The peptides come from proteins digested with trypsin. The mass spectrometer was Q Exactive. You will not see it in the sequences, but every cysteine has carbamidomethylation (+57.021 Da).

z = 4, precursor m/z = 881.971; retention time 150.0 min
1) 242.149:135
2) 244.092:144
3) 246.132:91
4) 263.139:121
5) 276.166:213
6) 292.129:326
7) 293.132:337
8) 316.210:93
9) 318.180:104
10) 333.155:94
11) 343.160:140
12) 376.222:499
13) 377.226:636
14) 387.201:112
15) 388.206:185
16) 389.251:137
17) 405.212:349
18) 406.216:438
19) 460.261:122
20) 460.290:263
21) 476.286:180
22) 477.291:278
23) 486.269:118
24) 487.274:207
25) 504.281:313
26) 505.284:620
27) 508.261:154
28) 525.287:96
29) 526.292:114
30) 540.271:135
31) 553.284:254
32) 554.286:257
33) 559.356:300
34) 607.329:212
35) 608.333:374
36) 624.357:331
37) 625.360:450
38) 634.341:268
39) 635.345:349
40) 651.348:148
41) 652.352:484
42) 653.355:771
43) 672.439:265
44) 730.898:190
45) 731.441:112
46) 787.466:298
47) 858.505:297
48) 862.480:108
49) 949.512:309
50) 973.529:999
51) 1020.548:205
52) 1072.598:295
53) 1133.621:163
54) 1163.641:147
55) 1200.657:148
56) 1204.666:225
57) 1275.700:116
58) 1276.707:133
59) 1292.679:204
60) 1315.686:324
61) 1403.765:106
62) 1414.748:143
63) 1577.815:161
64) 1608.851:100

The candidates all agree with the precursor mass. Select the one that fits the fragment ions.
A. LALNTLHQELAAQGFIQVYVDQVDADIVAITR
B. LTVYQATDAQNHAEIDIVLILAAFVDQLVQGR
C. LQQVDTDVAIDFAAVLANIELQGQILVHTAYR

Answer A: LALNTLHQELAAQGFIQVYVDQVDADIVAITR. In terms of matched b and y ions, the counts are 19 for A, 0 for B and 1 for C.

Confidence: near certain, 99%
Peak identities:
973.529 → y9
1315.686 → y12
504.281 → int. IQVY
559.356 → y5
787.466 → y7
858.505 → y8
1072.598 → y10
672.439 → y6
460.290 → y4
1204.666 → b11
276.166 → y2
1020.548 → b9
730.898 → b14^2
1133.621 → b10
1577.815 → y14
1200.657 → y11
1414.748 → y13
343.160 → int. VDQ
389.251 → y3
1276.707 → b12 iso1
1275.700 → b12
1403.765 → b13
318.180 → int. GFI
333.155 → int. QGF